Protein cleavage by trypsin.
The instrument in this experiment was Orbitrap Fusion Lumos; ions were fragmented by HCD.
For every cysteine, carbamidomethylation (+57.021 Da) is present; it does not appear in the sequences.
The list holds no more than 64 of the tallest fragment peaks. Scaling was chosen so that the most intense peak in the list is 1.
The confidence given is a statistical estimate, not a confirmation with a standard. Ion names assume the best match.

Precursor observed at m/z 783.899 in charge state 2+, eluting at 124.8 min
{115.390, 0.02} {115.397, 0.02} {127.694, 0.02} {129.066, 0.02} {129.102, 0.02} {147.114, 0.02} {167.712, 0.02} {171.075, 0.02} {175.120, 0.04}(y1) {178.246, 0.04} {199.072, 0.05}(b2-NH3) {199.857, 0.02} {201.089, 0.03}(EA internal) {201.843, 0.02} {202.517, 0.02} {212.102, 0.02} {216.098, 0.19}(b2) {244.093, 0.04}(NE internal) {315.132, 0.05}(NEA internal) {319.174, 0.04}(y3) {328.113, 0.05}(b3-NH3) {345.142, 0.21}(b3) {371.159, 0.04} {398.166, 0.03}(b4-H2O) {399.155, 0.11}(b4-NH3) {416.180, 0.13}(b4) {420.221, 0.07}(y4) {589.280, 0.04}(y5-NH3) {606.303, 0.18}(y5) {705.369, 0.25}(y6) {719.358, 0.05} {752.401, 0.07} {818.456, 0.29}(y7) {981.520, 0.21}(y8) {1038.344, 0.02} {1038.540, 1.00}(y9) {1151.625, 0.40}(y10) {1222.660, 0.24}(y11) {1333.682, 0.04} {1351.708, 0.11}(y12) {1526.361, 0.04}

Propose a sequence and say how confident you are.
TNEALGYIVWTGSR
Certainty: 99%
Could also be: none close